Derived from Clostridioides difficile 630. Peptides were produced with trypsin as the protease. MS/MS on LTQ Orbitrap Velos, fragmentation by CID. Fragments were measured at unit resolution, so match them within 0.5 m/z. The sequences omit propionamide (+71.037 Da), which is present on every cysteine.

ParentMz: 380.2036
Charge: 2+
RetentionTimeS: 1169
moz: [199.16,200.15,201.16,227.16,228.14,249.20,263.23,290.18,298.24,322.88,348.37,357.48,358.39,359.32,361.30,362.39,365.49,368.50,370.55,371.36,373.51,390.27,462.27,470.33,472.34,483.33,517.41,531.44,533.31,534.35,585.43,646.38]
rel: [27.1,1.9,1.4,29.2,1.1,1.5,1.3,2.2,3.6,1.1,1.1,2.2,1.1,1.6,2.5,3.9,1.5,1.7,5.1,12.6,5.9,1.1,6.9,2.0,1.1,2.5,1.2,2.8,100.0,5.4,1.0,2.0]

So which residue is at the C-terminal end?
It is arginine (R).

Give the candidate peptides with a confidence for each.
1. LIAGDDR (prob. 99%)

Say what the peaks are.
290.18 (y2), 462.27 (y4), 533.31 (y5), 227.16 (b2), 298.24 (b3), 199.16 (a2), 371.36 (parent-H2O++), 534.35 (y5 isotope)

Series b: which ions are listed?
b2 and b3.

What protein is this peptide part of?
Cell wall binding protein cwp2 (cwp2, Q183M5), residues 325 to 331.